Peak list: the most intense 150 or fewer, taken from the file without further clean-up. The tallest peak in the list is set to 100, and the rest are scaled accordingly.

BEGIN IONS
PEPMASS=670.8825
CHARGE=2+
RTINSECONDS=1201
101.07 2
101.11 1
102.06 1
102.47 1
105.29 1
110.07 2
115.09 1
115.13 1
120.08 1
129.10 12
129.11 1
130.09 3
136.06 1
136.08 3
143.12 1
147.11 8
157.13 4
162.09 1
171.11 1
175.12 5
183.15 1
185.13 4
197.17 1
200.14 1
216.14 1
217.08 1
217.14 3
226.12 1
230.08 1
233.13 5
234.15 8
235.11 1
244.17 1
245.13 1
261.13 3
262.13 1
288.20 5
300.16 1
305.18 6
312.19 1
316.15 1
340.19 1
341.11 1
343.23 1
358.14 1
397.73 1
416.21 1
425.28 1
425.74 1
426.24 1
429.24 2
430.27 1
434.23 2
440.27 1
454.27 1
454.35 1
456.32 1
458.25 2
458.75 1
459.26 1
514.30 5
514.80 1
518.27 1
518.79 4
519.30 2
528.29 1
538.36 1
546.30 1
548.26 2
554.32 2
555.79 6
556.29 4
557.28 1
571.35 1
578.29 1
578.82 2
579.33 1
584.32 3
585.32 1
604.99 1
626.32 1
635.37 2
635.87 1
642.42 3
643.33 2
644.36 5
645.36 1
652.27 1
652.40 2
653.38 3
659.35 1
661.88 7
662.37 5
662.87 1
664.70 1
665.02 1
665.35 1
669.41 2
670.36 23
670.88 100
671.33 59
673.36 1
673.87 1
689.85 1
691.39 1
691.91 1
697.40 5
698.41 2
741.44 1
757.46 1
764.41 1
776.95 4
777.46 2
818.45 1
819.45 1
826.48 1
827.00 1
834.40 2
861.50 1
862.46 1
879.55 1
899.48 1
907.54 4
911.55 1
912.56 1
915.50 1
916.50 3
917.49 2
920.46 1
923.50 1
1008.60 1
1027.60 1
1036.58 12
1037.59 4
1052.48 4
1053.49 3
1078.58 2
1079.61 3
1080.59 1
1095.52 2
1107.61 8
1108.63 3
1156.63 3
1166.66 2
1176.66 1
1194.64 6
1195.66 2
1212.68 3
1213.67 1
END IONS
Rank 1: ALENRLPLEASK
Assignment confidence: firm
Mods: none
Precursor mass error: +3.3 ppm
Intensity explained: 50%
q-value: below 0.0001
Measured neutral mass: 1339.750 Da
Order not fixed by the main ion series: N4-R5
Peak assignments:
precursor^2	670.88
y1-18	129.10
b9	1036.58
y2	234.15
y1	147.11
b10	1107.61
precursor-18^2	661.88
b11	1194.64
y3	305.18
b6	697.40
precursor-18^2 isotope	662.37
y9^2	514.30
y6	644.36
b8	907.54
a2	157.13
b2	185.13
b9 isotope	1037.59
b9^2	518.79
y1-17	130.09
y10	1156.63
b5	584.32
y4	434.23
y11^2	635.37
b10^2	554.32
y10^2	578.82
a6	669.41
b5 isotope	585.32
b7^2	397.73
y9	1027.60
y4-18	416.21
y2-18	216.14
immonium E	102.06
b8^2	454.27
y9^2 isotope	514.80
precursor-18^2 2nd isotope	662.87
b11-18	1176.66
y6 isotope	645.36
b6-18^2	340.19
y10^2 isotope	579.33
y7	757.46
y11^2 isotope	635.87
immonium R	129.11
immonium K	101.11

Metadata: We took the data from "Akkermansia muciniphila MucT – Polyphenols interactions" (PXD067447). Biological source: Akkermansia muciniphila ATCC BAA-835. Sample conditions: strain: MucT (ATCC BAA-835); material: cells; medium: basal medium; treatment: vehicle control; time: 12 h. The digestion used trypsin. Spectra from Orbitrap Exploris 480, fragmentation method HCD.